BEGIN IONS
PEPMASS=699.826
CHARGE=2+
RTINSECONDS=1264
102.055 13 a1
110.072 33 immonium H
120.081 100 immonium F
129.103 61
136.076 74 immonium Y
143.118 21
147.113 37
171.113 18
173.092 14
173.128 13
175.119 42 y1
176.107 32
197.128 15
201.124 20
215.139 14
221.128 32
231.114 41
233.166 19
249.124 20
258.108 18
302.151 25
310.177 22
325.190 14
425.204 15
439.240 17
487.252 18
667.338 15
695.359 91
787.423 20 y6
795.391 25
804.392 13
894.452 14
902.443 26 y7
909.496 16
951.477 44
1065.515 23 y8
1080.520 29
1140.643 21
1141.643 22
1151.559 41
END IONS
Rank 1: EGFYDNTLFHR, fairly high
Molecular formula: C64H87N17O19
Calculated monoisotopic mass: 1397.6364 Da
Bonds covered: 4 of 10
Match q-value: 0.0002
Observed mass: 1397.637 Da
Order taken from the database: E1-F3, N6-H10
Probable second peptide in the scan: FTAEGVQEIDYK, 2+, precursor 700.34. Ions: y1 147.113, b2 249.124, y2 310.177, y3 425.204, y6 795.391, y7 894.452, y8 951.477, y9 1080.520, y10 1151.559

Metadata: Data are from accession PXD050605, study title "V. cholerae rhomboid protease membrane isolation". Organism of origin: Vibrio cholerae O1 biovar El Tor str. N16961. The sample: strain: N16961; material: membrane fraction; fraction: gel band 10. Digest: trypsin. Spectra from Orbitrap Fusion Lumos.